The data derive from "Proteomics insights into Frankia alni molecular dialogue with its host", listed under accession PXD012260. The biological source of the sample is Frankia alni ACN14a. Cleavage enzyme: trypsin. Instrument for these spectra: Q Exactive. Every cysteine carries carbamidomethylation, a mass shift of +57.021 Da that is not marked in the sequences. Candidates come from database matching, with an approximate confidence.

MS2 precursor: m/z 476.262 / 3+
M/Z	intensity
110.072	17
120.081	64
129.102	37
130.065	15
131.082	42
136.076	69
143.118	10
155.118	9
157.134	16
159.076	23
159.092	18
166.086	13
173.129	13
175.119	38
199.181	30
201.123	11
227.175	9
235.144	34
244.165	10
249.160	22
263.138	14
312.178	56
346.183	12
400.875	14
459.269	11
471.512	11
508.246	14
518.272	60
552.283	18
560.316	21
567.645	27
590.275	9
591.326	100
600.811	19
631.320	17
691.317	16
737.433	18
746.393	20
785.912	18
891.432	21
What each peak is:
- 175.12: y1 +R
- 346.18: y3 +NG
- 459.27: y4 +L
- 560.32: y5 +T
- 746.39: y6 +W
- 552.28: y10++
- 600.81: y11++ +P
- 400.88: y11+++
- 227.18: b2 +LL
- 199.18: a2
- 159.09: immonium W
Top hit: LLPGN[Deamidated]GKWTLNGR
How sure: 0.95
Not ruled out: none close
Formula: C64H103N19O18
Calculated monoisotopic mass: 1425.7728 Da
Explained intensity: 21%
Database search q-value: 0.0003
Protein: Small ribosomal subunit protein uS9 (rpsI, Q0RRN8)
Observed mass: 1425.764 Da